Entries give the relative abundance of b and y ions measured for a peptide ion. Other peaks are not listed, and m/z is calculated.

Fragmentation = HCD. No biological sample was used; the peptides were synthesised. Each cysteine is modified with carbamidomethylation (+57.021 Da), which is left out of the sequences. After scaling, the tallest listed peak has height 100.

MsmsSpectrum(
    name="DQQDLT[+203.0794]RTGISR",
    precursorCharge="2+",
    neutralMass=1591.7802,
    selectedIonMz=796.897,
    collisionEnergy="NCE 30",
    m_z=[175.119,244.093,262.151,432.257,487.178,533.304,553.812,611.325,675.355,739.384,1418.676],
    int=[8,2,2,2,2,2,48,2,3,100,2],
    label=["y_1","b_2","y_2","y_4","b_4","y_5","y_8²⁺","y_9²⁺","y_10²⁺","y_11²⁺","b_11"]
)

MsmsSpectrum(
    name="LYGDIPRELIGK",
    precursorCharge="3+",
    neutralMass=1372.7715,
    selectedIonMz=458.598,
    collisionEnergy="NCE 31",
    m_z=[147.113,204.134,277.155,317.218,406.753,430.302,449.203,463.295,472.745,520.809,549.319,630.851,715.446,812.499,925.583,944.484,1040.610,1057.568,1097.631],
    int=[12,41,7,8,18,2,1,43,3,5,100,69,2,44,4,7,3,14,5],
    label=["y_1","y_2","b_2","y_3","y_7²⁺","y_4","b_4","y_8²⁺","b_8²⁺","y_9²⁺","y_10²⁺","y_11²⁺","y_6","y_7","y_8","b_8","y_9","b_9","y_10"]
)

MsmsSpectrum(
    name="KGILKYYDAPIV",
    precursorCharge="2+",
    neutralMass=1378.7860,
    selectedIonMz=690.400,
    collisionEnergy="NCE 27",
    m_z=[118.086,231.170,299.208,328.223,399.260,412.292,526.792,540.387,575.319,631.861,677.350,703.450,840.414,866.513,968.509,981.540,1052.578,1149.630,1262.714],
    int=[3,2,2,42,6,5,10,4,100,44,2,3,2,4,4,8,64,2,5],
    label=["y_1","y_2","b_3","y_3","y_4","b_4","b_9²⁺","b_5","b_10²⁺","b_11²⁺","y_6","b_6","y_7","b_7","y_8","b_8","b_9","b_10","b_11"]
)

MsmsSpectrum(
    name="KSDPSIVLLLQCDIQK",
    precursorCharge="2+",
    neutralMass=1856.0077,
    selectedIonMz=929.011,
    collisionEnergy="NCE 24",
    m_z=[147.113,216.134,275.171,331.161,388.255,428.214,503.282,515.246,628.330,663.313,727.398,735.387,763.934,791.372,821.448,840.483,855.958,864.964,904.456,953.567,1017.540,1066.651,1130.624,1194.709,1229.692,1354.740,1469.767,1526.861],
    int=[6,6,14,100,14,2,5,3,21,15,25,4,18,23,4,25,9,8,39,29,22,17,27,7,21,2,3,12],
    label=["y_1","b_2","y_2","b_3","y_3","b_4","y_4","b_5","b_6","y_5","b_7","b_13²⁺","y_13²⁺","y_6","y_14²⁺","b_8","b_15²⁺","y_15²⁺","y_7","b_9","y_8","b_10","y_9","b_11","y_10","b_12","b_13","y_13"]
)

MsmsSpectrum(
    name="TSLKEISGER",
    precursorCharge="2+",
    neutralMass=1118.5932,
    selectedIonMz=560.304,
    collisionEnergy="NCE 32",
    m_z=[175.119,189.087,302.171,361.183,409.722,430.266,448.215,466.264,509.780,559.309,561.299,690.342,818.437,931.521,945.489,1018.553],
    int=[15,17,2,7,35,3,29,24,21,13,45,100,51,16,2,2],
    label=["y_1","b_2","b_3","y_3","y_7²⁺","b_4","y_4","y_8²⁺","y_9²⁺","b_5","y_5","y_6","y_7","y_8","b_9","y_9"]
)

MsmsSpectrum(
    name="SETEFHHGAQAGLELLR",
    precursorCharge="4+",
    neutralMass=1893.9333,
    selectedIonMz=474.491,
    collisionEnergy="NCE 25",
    m_z=[175.119,201.147,217.082,265.668,288.203,322.211,375.497,399.176,401.287,418.183,498.712,530.330,560.294,562.741,598.260,626.771,643.414,683.313,700.435,747.834,771.472,996.417],
    int=[12,3,6,1,16,3,7,3,38,2,3,56,6,33,17,100,9,14,6,9,2,2],
    label=["y_1","y_3²⁺","b_2","y_4²⁺","y_2","y_5²⁺","b_10³⁺","b_11³⁺","y_3","b_12³⁺","b_9²⁺","y_4","y_15³⁺","b_10²⁺","b_11²⁺","b_12²⁺","y_5","b_13²⁺","y_6","b_14²⁺","y_7","b_9"]
)

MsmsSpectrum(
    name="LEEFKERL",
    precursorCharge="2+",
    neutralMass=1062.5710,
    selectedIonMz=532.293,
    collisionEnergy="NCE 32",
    m_z=[132.102,243.134,273.174,288.203,346.708,372.177,411.229,417.246,466.745,475.751,545.341,692.409,821.452,950.494],
    int=[13,34,3,14,24,8,24,38,56,22,64,94,100,4],
    label=["y_1","b_2","y_4²⁺","y_2","y_5²⁺","b_3","y_6²⁺","y_3","b_7²⁺","y_7²⁺","y_4","y_5","y_6","y_7"]
)

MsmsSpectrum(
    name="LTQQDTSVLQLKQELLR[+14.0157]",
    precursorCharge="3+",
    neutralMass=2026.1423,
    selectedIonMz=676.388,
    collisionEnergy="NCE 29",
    m_z=[189.135,215.139,302.219,343.198,400.753,415.303,457.295,471.256,521.324,544.345,577.866,586.283,627.401,670.917,672.404,721.440,778.954,800.499,842.983,907.013,913.583,957.536,1041.641,1154.726,1340.826],
    int=[5,15,2,3,4,3,4,3,7,4,17,1,10,29,12,36,76,10,100,65,9,23,8,7,2],
    label=["y_1","b_2","y_2","b_3","y_6²⁺","y_3","y_7²⁺","b_4","y_8²⁺","y_4","y_9²⁺","b_5","y_10²⁺","y_11²⁺","y_5","y_12²⁺","y_13²⁺","y_6","y_14²⁺","y_15²⁺","y_7","y_16²⁺","y_8","y_9","y_11"]
)